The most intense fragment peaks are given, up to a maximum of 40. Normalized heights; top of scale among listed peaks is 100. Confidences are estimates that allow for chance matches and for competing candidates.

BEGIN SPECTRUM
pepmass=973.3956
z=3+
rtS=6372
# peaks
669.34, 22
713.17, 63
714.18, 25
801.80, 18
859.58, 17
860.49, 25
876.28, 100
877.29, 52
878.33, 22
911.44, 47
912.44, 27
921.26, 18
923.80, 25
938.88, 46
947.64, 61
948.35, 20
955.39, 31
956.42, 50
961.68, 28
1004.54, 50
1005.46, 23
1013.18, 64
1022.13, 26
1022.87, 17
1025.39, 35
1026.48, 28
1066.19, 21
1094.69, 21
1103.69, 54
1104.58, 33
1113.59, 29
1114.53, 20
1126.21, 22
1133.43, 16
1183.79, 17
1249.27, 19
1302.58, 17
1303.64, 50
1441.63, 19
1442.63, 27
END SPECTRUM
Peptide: HDATMIEINPMSESNDGTVYC[Carbamidomethyl]MDC[Carbamidomethyl]K
Assignment confidence: 90%
Precursor mass error: -1.6 ppm
Intensity explained: 49%
Backbone bonds with an ion: 8 of 24
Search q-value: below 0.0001
Precursor neutral mass: 2917.165 Da
Residues the ladder does not order: H1-I6, E7-I8, P10-D16, G17-V19, D23-K25
Identified fragments:
b6	669.34
y5	713.17
y5 M+1	714.18
y6	876.28
y6 M+1	877.29
b8	911.44
b8 M+1	912.44
y16^2+	947.64
y17^2+	1004.54
b19^2+	1022.13
b9	1025.39
b9 M+1	1026.48
b20^2+	1103.69
y9	1133.43
b21^2+	1183.79
b22^2+	1249.27

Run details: Sample: Magallana gigas. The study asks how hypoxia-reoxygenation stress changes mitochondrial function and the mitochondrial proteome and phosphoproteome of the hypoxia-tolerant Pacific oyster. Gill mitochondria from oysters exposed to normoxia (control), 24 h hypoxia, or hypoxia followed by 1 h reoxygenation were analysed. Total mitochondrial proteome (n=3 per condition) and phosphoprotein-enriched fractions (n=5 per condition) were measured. Conditions of this sample: material: gill mitochondria; extract: phosphoprotein-enriched mitochondrial proteins. Digestion enzyme: trypsin. MS2 fragmentation method: CID. MS2 resolution: low (0.5 m/z tolerance).